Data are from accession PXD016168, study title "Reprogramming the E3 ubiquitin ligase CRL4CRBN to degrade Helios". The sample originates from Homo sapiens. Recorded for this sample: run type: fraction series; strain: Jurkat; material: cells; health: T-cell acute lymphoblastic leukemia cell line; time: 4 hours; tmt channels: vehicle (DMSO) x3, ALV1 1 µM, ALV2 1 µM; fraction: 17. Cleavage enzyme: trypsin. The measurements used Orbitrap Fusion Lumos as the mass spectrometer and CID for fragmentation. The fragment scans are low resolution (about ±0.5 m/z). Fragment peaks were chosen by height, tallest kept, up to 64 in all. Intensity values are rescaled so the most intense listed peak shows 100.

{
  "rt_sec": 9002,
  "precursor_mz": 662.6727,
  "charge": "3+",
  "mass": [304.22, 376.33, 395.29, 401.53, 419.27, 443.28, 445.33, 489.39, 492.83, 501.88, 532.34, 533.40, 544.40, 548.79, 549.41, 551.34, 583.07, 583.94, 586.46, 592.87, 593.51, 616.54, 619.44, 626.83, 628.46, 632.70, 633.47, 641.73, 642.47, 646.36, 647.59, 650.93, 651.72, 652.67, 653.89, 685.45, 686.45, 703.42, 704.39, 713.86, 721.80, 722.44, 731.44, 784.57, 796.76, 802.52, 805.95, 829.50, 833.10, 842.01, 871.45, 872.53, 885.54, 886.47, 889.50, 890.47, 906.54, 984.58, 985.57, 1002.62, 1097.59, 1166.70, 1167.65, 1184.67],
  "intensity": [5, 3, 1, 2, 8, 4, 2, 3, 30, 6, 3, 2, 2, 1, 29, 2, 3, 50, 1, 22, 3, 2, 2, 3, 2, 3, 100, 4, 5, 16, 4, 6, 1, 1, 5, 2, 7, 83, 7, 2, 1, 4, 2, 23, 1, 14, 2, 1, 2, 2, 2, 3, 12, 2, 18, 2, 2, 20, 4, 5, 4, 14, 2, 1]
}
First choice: (tmt)-AYEEYVLSVGNLDER
Est. probability: 99%
Monoisotopic mass: 1984.9945 Da | Precursor error: +0.9 ppm | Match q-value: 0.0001 | Source protein: Retinoblastoma-like protein 2 (RBL2, Q08999) | Precursor neutral mass: 1984.996 Da | Residues the ladder does not order: A1-E4
Ion assignments: 304.22 is y(2) | 419.27 is y(3) | 445.33 is y(8)(2+) | 492.83 is b(6)(2+) or y(9)-18(2+) | 501.88 is y(9)(2+) | 532.34 is y(4) | 549.41 is b(7)(2+) | 551.34 is y(10)(2+) | 583.94 is b(8)-18(2+) | 592.87 is b(8)(2+) | 642.47 is b(9)(2+) | 646.36 is y(5) | 685.45 is y(6)-18 | 686.45 is y(6)-17 | 703.42 is y(6) | 722.44 is b(4) | 784.57 is b(12)(2+) | 802.52 is y(7) | 833.10 is b(13)-18(2+) | 872.53 is y(8)-17 | 885.54 is b(5) | 886.47 is b(5) M+1 | 889.50 is y(8) | 890.47 is y(8) M+1 | 906.54 is b(14)(2+) | 984.58 is b(6) | 1002.62 is y(9) | 1097.59 is b(7) | 1166.70 is b(8)-18 | 1167.65 is b(8)-18 M+1 | 1184.67 is b(8)